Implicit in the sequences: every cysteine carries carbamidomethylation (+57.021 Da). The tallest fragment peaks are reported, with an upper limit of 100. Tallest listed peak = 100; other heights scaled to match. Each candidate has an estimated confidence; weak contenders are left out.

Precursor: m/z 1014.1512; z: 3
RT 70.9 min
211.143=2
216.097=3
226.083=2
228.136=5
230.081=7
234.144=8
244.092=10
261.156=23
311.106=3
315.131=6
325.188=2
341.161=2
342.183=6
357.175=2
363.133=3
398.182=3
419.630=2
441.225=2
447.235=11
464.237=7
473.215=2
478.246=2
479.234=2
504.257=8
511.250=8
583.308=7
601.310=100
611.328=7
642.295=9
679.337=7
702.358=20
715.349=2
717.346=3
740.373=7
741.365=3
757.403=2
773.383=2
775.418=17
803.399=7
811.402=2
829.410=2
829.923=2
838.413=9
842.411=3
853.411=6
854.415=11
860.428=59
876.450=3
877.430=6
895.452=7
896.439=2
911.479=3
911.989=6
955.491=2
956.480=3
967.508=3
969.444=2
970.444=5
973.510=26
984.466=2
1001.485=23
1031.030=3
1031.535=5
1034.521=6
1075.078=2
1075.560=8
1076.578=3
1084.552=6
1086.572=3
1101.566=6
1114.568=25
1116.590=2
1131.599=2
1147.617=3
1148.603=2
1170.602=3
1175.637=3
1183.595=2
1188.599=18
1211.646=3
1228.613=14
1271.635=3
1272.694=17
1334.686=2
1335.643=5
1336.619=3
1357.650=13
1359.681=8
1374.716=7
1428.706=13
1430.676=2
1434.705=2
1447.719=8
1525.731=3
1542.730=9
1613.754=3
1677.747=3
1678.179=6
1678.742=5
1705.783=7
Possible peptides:
#1 GVFHGLENFINEANYM(+15.99)SQIGTTPGWGGK | 99%
PTMs: oxidation on M16; Formula: C136H198N36O42S; Error: +4.4 ppm; Bond coverage: 21 of 27; Source protein: Glutamate dehydrogenase, mitochondrial (Gdh, P54385); Residues: 266-293; Taxon: Drosophila melanogaster
Identified fragments:
601.310: y6
860.428: y9
973.510: y10
1114.568: b10
1001.485: b9
261.156: y3
702.358: y7
1188.599: y12
1228.613: b11
1428.706: b13
1357.650: b12
447.235: y4
854.415: b8
244.092: internal EN
1542.730: b14
504.257: y5
611.328: b6
803.399: y8
679.337: b12++
1705.783: b15
740.373: b7
853.411: b15++
1084.552: y11-NH3
1101.566: y11
315.131: internal NEA
1335.643: y13
970.444: b17++
228.136: internal IN
842.411: y9-H2O
1271.635: y13-CH4SO
363.133: internal M(+15.99)SQ
1170.602: y12-H2O
398.182: internal PGWG
956.480: y10-NH3
216.097: internal SQ
1086.572: a10
311.106: internal YM(+15.99)
955.491: y10-H2O
357.175: internal LEN
341.161: internal PGW
984.466: b9-NH3
1434.705: y14-CH4SO
226.083: internal EN-H2O
441.225: b4

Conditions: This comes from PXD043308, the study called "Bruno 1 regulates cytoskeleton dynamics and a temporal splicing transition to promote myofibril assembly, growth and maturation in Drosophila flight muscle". The sample was taken from Drosophila melanogaster. Sample details: material: flight muscle. Protease used: trypsin. MS2 spectra: HCD, acquired on Q Exactive HF.